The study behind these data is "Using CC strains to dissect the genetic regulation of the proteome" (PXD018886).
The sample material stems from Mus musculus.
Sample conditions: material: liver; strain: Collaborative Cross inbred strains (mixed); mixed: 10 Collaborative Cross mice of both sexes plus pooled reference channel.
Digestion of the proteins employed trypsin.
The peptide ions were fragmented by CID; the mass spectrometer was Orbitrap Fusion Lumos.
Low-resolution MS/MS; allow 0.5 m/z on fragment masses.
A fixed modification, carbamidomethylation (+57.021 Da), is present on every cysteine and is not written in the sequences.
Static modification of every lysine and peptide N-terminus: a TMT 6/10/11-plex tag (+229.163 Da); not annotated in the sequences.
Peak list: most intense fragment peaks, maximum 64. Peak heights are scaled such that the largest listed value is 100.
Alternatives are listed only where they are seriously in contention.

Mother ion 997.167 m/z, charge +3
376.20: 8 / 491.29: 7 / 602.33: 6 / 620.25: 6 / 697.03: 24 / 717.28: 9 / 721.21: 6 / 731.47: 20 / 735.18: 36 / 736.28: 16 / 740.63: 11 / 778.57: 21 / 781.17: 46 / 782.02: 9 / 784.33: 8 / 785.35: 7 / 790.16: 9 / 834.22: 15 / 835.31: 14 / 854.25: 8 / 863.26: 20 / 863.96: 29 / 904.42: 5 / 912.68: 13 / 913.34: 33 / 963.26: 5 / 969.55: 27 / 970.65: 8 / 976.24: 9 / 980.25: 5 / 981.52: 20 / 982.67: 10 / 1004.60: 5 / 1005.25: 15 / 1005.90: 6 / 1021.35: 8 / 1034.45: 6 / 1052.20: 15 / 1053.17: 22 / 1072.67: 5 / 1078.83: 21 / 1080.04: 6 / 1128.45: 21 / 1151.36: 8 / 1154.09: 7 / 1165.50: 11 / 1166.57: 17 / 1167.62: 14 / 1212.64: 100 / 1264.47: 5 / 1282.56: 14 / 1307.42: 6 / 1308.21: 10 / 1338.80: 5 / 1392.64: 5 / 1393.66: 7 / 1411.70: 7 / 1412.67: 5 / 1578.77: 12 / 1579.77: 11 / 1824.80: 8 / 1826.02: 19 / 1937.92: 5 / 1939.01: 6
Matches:
* FCALNWENQSVFVLAM[+15.9949]VDEDK: very strong
Mods: oxidation on M16
Theoretical neutral mass: 2988.4767 Da
Bonds covered: 12 of 20
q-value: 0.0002
Protein: Regucalcin (Rgn, Q64374)
Location: 77-97
Precursor neutral mass: 2988.479 Da
Order not shown by the fragments: F1-L4, N5-W6, E7-Q9, F12-V13, E19-D20
Annotated peaks: {"y1": 376.20, "y3-H2O": 602.33, "y3": 620.25, "y4-H2O": 717.28, "b4": 721.21, "b10-H2O++": 731.47, "y4": 735.18, "y4 iso1": 736.28, "b10++": 740.63, "b11-H2O++": 781.17, "b11++ or y12-H2O++": 790.16, "y5": 834.22, "b12++ or y13++": 863.26, "b13++": 913.34, "y6-H2O": 963.26, "b14++": 969.55, "y15-H2O++ or y15-NH3++": 976.24, "y6": 981.52, "y6 iso1": 982.67, "b15++": 1005.25, "b6": 1021.35, "y7-H2O": 1034.45, "y7": 1052.20, "b16++": 1078.83, "b17++": 1128.45, "y8": 1165.50, "b9": 1392.64, "y10-H2O": 1393.66, "y10": 1411.70, "y10 iso1": 1412.67, "b11": 1578.77, "b11 iso1": 1579.77, "b13": 1824.80, "b14": 1937.92, "b14 iso1": 1939.01}